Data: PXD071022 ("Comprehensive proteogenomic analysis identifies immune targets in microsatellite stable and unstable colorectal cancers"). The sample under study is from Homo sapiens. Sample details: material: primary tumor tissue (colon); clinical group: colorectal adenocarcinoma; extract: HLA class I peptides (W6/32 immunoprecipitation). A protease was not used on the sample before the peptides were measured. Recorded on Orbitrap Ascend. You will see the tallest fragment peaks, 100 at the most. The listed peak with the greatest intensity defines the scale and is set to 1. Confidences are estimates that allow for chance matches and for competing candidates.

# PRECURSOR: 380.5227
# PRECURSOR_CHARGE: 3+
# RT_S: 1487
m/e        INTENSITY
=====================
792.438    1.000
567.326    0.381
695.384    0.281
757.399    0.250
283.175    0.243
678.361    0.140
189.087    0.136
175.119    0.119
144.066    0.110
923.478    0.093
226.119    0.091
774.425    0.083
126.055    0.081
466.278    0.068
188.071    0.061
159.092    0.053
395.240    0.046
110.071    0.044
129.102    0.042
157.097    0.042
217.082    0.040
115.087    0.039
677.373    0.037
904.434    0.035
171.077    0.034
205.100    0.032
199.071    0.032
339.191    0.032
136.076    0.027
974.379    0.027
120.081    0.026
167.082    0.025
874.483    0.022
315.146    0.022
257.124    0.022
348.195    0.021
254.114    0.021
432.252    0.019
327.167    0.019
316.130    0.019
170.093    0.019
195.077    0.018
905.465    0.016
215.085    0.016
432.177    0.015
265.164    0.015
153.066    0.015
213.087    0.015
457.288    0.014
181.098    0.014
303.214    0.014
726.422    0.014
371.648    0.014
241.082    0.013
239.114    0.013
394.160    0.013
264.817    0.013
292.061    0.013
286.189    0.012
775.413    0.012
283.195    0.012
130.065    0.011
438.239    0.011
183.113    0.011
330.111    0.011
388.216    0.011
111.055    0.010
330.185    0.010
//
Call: DTMPQTYKR (0.99)
From protein: H2.0-like homeobox protein (HLX, Q14774)
Protein positions: 266-274
Species: Homo sapiens
Explained peaks: 136.076 [Y immonium] | 175.119 [y1+] | 189.087 [a2+] | 199.071 [b2-H2O+] | 217.082 [b2+] | 226.119 [int. PQ] | 264.817 [y6+++] | 286.189 [y2-NH3+] | 303.214 [y2+] | 327.167 [int. PQT] | 330.111 [b3-H2O+] | 339.191 [y5-H2O++] | 348.195 [y5++] | 466.278 [y3+] | 567.326 [y4+] | 677.373 [y5-H2O+] | 678.361 [y5-NH3+] | 695.384 [y5+] | 774.425 [y6-H2O+] | 775.413 [y6-NH3+] | 792.438 [y6+] | 905.465 [y7-H2O+] | 923.478 [y7+]